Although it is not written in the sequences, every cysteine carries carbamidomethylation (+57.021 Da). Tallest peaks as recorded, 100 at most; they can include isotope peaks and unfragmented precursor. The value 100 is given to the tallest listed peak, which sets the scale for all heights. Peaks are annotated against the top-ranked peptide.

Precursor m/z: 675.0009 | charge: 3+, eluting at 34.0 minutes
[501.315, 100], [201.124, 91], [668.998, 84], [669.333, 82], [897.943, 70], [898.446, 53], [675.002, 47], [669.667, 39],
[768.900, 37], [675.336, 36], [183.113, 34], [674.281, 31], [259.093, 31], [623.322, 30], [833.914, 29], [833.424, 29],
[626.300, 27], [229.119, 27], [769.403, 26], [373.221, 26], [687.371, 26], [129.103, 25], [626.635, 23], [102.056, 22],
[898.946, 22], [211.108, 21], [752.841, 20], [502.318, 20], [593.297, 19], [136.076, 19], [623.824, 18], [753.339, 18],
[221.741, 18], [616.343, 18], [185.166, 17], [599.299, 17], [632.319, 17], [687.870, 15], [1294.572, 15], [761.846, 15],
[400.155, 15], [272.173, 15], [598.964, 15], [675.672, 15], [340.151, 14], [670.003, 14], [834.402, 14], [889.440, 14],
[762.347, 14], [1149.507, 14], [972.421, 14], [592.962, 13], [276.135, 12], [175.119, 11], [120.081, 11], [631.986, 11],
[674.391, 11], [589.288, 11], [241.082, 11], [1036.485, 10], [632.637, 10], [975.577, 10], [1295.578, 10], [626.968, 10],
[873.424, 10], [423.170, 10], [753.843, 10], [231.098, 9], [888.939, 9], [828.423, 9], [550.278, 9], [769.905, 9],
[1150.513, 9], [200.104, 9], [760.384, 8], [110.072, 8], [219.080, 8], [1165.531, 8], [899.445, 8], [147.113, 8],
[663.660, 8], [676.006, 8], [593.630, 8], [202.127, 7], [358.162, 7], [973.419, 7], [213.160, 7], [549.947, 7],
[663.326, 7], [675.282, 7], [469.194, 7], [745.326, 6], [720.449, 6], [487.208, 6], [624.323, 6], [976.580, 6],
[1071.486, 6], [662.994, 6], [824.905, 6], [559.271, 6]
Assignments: 147.113 [y1] | 501.315 [y4] | 616.343 [y5] | 828.423 [y7] | 623.322 [y10++] | 687.371 [y11++] | 768.900 [y12++] | 833.424 [y13++] | 897.943 [y14++] | 598.964 [y14+++] | 631.986 [y15+++] | 229.119 [b2] | 358.162 [b3] | 487.208 [b4] | 761.846 [b12++] | 129.103 [y1-H2O] | 760.384 [y12-NH3++] | 824.905 [y13-NH3++] | 888.939 [y14-H2O++] | 211.108 [b2-H2O] | 340.151 [b3-H2O] | 469.194 [b4-H2O] | 589.288 [b9-H2O++] | 752.841 [b12-H2O++] | 102.056 [a1] | 201.124 [a2] | 668.998 [precursor-H2O+++] | 675.002 [precursor+++] | 231.098 [EE-CO internal] | 241.082 [EE-H2O internal] | 259.093 [EE internal] | 120.081 [imm(F)] | 136.076 [imm(Y)] | 202.127 [a2 isotope] | 502.318 [y4 isotope] | 599.299 [y14+++ isotope] | 623.824 [y10++ isotope] | 624.323 [y10++ 2nd isotope] | 632.319 [y15+++ isotope] | 669.333 [precursor-H2O+++ isotope] | 669.667 [precursor-H2O+++ 2nd isotope] | 670.003 [precursor-H2O+++ 3rd isotope] | 675.336 [precursor+++ isotope] | 675.672 [precursor+++ 2nd isotope] | 676.006 [precursor+++ 3rd isotope] | 687.870 [y11++ isotope] | 753.339 [b12-H2O++ isotope] | 753.843 [b12-H2O++ 2nd isotope] | 762.347 [b12++ isotope] | 769.403 [y12++ isotope] | 769.905 [y12++ 2nd isotope] | 889.440 [y14-H2O++ isotope] | 898.446 [y14++ isotope] | 898.946 [y14++ 2nd isotope] | 899.445 [y14++ 3rd isotope]
Rank 1: EVEEYKNFRPDDPTRK
Estimated confidence: 99%
Also possible: none in contention
PTMs: none
Organism: Homo sapiens
Observed mass: 2021.981 Da

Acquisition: Source species: Homo sapiens. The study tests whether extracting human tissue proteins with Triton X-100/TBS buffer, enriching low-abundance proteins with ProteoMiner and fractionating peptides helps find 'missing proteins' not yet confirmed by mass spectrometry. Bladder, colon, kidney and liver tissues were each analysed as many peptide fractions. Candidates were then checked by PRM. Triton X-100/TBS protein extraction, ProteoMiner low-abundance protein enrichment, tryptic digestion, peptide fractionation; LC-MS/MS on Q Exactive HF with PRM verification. Conditions of this sample: material: kidney tissue; method: LC-MS/MS, Q Exactive HF. The proteins underwent trypsin digestion. MS/MS fragmentation: HCD.